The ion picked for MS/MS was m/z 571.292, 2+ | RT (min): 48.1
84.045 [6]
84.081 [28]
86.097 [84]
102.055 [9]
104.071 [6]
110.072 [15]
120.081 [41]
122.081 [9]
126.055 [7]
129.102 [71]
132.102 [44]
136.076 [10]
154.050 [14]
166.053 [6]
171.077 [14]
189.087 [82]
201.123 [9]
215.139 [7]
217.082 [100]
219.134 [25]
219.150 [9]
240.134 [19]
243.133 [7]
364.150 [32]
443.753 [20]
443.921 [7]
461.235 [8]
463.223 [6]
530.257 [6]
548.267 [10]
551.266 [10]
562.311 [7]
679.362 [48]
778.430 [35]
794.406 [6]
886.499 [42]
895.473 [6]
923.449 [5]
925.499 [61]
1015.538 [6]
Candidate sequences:
1. SEFVKTGSSSL - 0.99
Calculated mass: 1140.5663 Da
Bonds covered: 6 of 10
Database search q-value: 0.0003
Precursor neutral mass: 1140.569 Da
Order not shown by the fragments: S1-E2, T6-S9
Identified fragments:
imm. E-H2O: 84.05
imm. K-NH3: 84.08
imm. L/I: 86.10
imm. E: 102.06
imm. F: 120.08
y1: 132.10
a2: 189.09
y2-H2O: 201.12
b2: 217.08
y2: 219.13
b3: 364.15
b4: 463.22
y6: 551.27
y7: 679.36
y8: 778.43
b9: 923.45
y9: 925.50

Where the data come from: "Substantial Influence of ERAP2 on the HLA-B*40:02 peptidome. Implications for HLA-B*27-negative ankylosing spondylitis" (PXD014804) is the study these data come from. The sample comes from Homo sapiens. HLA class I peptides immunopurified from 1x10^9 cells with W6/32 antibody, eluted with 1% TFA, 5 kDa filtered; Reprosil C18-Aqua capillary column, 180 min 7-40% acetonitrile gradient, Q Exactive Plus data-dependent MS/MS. Conditions of this sample: strain: HMy2.C1R transfected with HLA-B*40:02; material: B lymphoblastoid cells; extract: HLA class I-bound peptides (W6/32 immunoaffinity, acid elution). The peptides went into the measurement without being digested by a protease. Fragmentation used: HCD.